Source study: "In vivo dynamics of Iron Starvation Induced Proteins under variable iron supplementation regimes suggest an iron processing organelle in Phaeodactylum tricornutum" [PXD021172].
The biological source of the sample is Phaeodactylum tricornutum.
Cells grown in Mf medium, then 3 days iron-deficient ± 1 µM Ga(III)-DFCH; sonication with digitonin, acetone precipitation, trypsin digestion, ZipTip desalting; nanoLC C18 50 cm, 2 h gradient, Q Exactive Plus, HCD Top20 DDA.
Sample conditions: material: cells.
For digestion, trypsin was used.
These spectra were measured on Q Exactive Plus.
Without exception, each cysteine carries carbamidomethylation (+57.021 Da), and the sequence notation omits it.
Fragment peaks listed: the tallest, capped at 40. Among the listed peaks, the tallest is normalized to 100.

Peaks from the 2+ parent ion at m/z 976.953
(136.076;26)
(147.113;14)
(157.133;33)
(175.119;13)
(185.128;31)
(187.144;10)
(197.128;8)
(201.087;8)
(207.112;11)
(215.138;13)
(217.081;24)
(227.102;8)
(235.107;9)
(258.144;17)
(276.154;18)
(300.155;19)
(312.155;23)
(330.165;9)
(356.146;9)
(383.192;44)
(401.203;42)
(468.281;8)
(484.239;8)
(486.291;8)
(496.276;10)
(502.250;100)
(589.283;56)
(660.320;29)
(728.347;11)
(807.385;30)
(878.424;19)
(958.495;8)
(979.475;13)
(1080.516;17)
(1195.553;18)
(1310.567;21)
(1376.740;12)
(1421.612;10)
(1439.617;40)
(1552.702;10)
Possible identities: {"ALDTIEDDTTAFASPEEK": "99%"}
Molecular formula: C83H129N19O35
Cleavages seen: 15 of 17
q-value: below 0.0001
Ions assigned:
| m/z | ion |
|---|---|
| 147.113 | y1 |
| 157.133 | a2 |
| 185.128 | b2 |
| 187.144 | int TI-CO |
| 197.128 | int TI-H2O |
| 215.138 | int TI |
| 217.081 | int DT |
| 227.102 | int PE |
| 258.144 | y2-H2O |
| 276.154 | y2 |
| 300.155 | b3 |
| 312.155 | int LDT-H2O |
| 330.165 | int LDT |
| 356.146 | int PEE |
| 383.192 | b4-H2O |
| 401.203 | b4 |
| 484.239 | y4-H2O |
| 496.276 | b5-H2O |
| 502.250 | y4 |
| 589.283 | y5 |
| 660.320 | y6 |
| 807.385 | y7 |
| 878.424 | y8 |
| 979.475 | y9 |
| 1080.516 | y10 |
| 1195.553 | y11 |
| 1310.567 | y12 |
| 1421.612 | y13-H2O |
| 1439.617 | y13 |
| 1552.702 | y14 |